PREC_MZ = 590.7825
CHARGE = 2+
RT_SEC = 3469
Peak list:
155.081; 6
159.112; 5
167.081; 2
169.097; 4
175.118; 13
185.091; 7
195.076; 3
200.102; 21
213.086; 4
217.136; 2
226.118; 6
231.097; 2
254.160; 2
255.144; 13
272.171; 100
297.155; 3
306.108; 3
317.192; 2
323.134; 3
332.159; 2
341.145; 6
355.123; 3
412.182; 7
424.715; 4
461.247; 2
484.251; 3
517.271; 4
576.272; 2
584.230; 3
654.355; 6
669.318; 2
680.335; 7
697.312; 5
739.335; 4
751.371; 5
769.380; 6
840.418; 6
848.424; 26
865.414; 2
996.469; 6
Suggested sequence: DPQADGLPDPR (0.99)
Molecular formula: C49H77N15O19 | Precursor mass error: -1.3 ppm | Matched intensity: 65% | Cleavages seen: 8 of 10 | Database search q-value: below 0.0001 | Species: Ruegeria pomeroyi | Order taken from the database: D1-P2, P8-D9
Fragment annotation: 175.118 y1+ | 185.091 a2+ | 195.076 b2-H2O+ | 213.086 b2+ | 226.118 int. PQ | 254.160 y2-H2O+ | 255.144 y2-NH3+ | 272.171 y2+ | 297.155 int. PQA | 323.134 b3-H2O+ | 341.145 b3+ | 412.182 b4+ | 484.251 y4+ | 584.230 b6+ | 654.355 y6+ | 669.318 a7+ | 697.312 b7+ | 751.371 y7-H2O+ | 769.380 y7+ | 840.418 y8+
Likely co-fragmented peptide: AGAMPAYAEAAR, 2+, precursor 589.78. Ions: 200.102 b3+ | 317.192 y3+ | 517.271 y5+ | 680.335 y6+ | 848.424 y8+

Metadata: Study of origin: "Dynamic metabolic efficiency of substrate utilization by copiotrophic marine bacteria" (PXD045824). The study covers Alteromonas macleodii and Ruegeria pomeroyi DSS-3. Sample details: strain: DSS-3; material: cells; medium: acetate. Cleaved with trypsin. Mass spectrometer used: Orbitrap Fusion.